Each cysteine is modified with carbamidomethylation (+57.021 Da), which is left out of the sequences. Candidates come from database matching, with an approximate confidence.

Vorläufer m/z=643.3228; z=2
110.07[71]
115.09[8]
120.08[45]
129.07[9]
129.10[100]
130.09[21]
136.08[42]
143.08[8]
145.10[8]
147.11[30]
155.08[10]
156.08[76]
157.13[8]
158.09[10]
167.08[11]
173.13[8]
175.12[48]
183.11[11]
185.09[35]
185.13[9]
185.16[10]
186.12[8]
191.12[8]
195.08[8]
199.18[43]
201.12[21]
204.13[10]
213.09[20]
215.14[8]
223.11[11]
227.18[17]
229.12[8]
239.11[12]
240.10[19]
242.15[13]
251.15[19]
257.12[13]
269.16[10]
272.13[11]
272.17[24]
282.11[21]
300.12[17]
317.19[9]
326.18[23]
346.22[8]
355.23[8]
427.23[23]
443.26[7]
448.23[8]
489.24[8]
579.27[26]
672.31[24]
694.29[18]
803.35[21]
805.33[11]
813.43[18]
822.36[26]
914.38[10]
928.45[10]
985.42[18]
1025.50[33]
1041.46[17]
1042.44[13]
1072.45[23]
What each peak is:
immonium H: 110.07
y1+: 156.08
a2+: 199.18
b2+: 227.18
y2-H2O+: 251.15
y2+: 269.16
b3+: 355.23
y4+: 427.23
y7+: 672.31
y8+: 803.35
y9-NH3+: 914.38
y10-H2O+: 1041.46
y10-NH3+: 1042.44
Peptide: ILQQMGGMTGLH - confident
Mass error: -0.6 ppm; Matched intensity: 28%; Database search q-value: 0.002; Measured neutral mass: 1284.631 Da; Order not fixed by the main ion series: G6-M8, T9-G10

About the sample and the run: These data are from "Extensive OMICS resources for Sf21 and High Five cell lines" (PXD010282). The study's record names Spodoptera frugiperda and Trichoplusia ni. Conditions of this sample: strain: Sf21; material: cells; extract: tryptic peptides, high pH reversed-phase prefractionated; method: MaxQuant Andromeda peak list, HCD FTMS. enzyme=trypsin. Charge deconvolution was applied to those fragments whose charge was readable.